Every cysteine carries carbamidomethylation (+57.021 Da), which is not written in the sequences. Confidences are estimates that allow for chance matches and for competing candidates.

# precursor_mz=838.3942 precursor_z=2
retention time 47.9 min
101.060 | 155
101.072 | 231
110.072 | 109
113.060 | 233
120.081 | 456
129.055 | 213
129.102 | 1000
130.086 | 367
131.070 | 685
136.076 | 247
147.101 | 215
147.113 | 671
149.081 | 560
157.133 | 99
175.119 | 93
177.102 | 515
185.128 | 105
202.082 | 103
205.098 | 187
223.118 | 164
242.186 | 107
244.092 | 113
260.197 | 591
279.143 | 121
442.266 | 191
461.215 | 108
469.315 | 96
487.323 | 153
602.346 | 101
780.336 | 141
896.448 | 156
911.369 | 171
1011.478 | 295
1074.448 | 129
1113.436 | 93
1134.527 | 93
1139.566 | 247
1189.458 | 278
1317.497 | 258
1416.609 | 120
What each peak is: [(147.113, "y1 +K"), (260.197, "y2 +L"), (487.323, "y4 +QV"), (602.346, "y5 +D"), (896.448, "y7 +MY"), (1011.478, "y8 +D"), (1139.566, "y9 +K"), (205.098, "b2 +GF"), (780.336, "b8"), (911.369, "b9 +M"), (1074.448, "b10 +Y"), (1189.458, "b11 +D"), (1416.609, "b13 +QV"), (129.102, "y1-H2O"), (130.086, "y1-NH3"), (242.186, "y2-H2O"), (469.315, "y4-H2O"), (177.102, "a2"), (202.082, "int(SGG)"), (244.092, "int(DQ)"), (101.072, "immonium Q"), (120.081, "immonium F"), (136.076, "immonium Y")]
Hits:
1) GFSGGMKDMYDQVLK: confident
Modifications: none | Molecular formula: C73H114N18O23S2 | Calculated monoisotopic mass: 1674.7746 Da | Precursor error: -0.4 ppm | Bonds covered: 9 of 14 | Residues whose order the peaks leave open: G1-F2, S3-M6, Q12-V13

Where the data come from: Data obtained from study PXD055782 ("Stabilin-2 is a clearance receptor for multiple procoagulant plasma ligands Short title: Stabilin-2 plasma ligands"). Sample from Homo sapiens. The sample: material: cultured cells incubated with human plasma; treatment: human plasma and biotin (TurboID proximity labeling); extract: streptavidin pull-down of biotinylated proteins. The proteins underwent trypsin digestion. MS/MS on Q Exactive, fragmentation by HCD.